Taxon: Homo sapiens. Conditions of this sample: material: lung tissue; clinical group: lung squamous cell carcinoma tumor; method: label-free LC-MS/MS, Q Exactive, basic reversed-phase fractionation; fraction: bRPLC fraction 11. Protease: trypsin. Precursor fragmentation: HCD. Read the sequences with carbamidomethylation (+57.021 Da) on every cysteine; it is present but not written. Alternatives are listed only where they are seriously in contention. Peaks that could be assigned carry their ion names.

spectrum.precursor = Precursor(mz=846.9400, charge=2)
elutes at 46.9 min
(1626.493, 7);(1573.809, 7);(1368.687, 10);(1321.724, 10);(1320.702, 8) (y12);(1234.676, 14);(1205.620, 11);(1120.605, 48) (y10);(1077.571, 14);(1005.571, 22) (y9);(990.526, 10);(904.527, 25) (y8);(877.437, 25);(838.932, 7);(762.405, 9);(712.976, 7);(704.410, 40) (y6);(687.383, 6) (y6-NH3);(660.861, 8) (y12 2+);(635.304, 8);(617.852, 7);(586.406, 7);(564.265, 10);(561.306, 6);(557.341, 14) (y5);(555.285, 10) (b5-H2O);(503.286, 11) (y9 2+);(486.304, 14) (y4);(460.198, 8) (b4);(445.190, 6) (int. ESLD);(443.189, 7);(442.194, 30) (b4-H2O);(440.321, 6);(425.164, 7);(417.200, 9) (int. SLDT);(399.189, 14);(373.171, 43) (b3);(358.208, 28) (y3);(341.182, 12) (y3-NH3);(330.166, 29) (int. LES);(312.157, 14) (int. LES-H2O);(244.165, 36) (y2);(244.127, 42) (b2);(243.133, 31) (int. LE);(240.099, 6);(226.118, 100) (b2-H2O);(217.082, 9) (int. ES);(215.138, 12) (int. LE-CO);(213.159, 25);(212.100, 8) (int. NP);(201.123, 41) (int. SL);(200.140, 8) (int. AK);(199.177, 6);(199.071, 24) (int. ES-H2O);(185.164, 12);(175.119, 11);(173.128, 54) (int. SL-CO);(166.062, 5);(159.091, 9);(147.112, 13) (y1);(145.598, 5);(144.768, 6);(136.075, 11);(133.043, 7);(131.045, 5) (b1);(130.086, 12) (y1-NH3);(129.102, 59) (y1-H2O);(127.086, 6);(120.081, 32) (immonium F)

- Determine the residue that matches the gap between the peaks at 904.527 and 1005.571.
  Gap: 101.044 | Match: threonine (T) | Residue mass: 101.048

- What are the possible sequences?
  (carb)-SLESLDTSLFAKNPK (confidence 0.99)

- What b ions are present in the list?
  b1, b2, b3 and b4.

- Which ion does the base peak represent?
  m/z 226.118 is labelled b2-H2O, which refers to the first 2 residues (SL), charge 1+ after loss of water.

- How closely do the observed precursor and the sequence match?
  Computed m/z 846.9438, giving -4.5 ppm error.

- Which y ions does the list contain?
  y1, y2, y3, y4, y5, y6, y8, y9, y10 and y12.